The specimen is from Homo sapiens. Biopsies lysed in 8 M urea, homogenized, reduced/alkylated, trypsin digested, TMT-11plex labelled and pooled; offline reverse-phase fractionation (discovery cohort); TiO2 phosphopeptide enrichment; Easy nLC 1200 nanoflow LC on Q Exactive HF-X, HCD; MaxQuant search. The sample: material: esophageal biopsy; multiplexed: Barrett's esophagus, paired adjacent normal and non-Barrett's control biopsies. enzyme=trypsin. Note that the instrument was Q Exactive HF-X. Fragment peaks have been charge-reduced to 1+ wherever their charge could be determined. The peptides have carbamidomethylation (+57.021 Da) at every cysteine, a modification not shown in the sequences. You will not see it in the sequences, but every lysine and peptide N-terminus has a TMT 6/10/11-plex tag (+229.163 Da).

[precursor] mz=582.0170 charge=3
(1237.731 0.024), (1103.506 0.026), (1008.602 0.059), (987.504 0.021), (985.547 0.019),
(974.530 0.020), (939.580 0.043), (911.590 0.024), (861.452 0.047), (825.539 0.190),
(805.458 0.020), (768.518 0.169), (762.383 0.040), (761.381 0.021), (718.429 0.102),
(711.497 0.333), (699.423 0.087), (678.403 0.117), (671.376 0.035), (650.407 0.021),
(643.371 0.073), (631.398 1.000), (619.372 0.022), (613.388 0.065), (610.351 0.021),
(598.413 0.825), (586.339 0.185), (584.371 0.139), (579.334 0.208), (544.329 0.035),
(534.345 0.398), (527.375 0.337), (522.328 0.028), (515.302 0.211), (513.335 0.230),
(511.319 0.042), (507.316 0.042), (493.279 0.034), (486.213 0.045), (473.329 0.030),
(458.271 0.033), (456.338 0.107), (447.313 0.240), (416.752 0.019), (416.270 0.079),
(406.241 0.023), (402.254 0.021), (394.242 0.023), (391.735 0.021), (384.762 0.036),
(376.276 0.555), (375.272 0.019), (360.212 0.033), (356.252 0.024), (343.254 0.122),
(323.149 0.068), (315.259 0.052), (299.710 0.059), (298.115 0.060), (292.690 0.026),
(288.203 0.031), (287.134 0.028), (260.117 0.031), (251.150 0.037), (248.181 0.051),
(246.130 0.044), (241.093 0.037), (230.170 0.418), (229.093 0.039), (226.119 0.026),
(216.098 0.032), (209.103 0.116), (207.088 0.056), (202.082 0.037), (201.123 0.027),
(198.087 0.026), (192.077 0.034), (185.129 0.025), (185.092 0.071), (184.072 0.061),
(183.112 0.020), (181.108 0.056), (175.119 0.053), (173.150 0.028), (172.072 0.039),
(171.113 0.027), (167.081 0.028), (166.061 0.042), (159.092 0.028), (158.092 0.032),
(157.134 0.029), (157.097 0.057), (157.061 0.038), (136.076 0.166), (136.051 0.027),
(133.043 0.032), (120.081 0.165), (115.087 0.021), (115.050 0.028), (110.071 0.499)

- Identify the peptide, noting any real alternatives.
    LLAALGGNSSPSAK [firm]

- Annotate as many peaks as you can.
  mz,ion
115.05,GG internal
157.10,SP-CO internal
157.13,LA-CO internal
167.08,SP-H2O internal
171.11,LG internal
172.07,GN internal
184.07,NS-H2O internal
185.09,SP internal
185.13,LA internal
202.08,NS internal
229.09,GGN internal
230.17,whole tag
315.26,a1
343.25,b1
376.28,y1
447.31,y2
456.34,b2
527.38,b3
534.35,y3
598.41,b4
613.39,y4-H2O
631.40,y4
711.50,b5
718.43,y5
768.52,b6
805.46,y6
825.54,b7
911.59,a8
939.58,b8
1008.60,b9-H2O

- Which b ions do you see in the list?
  b1, b2, b3, b4, b5, b6, b7 and b8.

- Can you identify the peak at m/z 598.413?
  You are looking at b4 at m/z 598.413, which corresponds to the first 4 residues (LLAA), charge 1+.